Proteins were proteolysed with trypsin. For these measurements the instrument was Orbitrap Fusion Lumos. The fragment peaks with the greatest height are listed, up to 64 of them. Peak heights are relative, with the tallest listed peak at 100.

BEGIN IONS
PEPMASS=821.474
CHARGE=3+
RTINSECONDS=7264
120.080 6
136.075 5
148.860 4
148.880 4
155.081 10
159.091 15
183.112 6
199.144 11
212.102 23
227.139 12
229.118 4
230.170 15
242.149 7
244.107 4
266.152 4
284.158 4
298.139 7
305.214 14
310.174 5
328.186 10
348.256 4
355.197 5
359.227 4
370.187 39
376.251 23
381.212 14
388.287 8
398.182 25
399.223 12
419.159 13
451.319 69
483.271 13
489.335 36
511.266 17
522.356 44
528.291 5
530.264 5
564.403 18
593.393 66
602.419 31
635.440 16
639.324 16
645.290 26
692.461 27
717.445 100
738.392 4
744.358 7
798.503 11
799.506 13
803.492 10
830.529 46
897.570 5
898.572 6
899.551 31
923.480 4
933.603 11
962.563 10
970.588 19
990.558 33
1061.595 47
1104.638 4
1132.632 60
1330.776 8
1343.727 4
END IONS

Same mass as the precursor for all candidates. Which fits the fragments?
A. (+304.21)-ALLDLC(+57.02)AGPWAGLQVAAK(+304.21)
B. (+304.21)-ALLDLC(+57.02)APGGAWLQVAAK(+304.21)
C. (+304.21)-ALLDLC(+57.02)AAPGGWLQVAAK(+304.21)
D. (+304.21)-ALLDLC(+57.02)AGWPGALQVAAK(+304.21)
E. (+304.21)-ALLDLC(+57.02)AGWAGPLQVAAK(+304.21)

It is C, (+304.21)-ALLDLC(+57.02)AAPGGWLQVAAK(+304.21). Matches (b and y ions) = 12 for A, 13 for B, 15 for C, 12 for D and 12 for E.

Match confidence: 0.99
Fragment annotation: 451.319 -> y1; 522.356 -> y2; 593.393 -> y3; 692.461 -> y4; 933.603 -> y6; 1330.776 -> y10; 376.251 -> b1; 489.335 -> b2; 602.419 -> b3; 717.445 -> b4; 830.529 -> b5; 990.558 -> b6; 1061.595 -> b7; 1132.632 -> b8; 1343.727 -> b11; 803.492 -> y5-NH3; 348.256 -> a1; 962.563 -> a6; 1104.638 -> a8; 155.081 -> internal PG; 212.102 -> internal PGG; 229.118 -> internal LD; 242.149 -> internal LQ; 244.107 -> internal GW; 398.182 -> internal PGGW; 511.266 -> internal PGGWL; 639.324 -> internal PGGWLQ; 159.091 -> imm W; 305.214 -> cleaved tag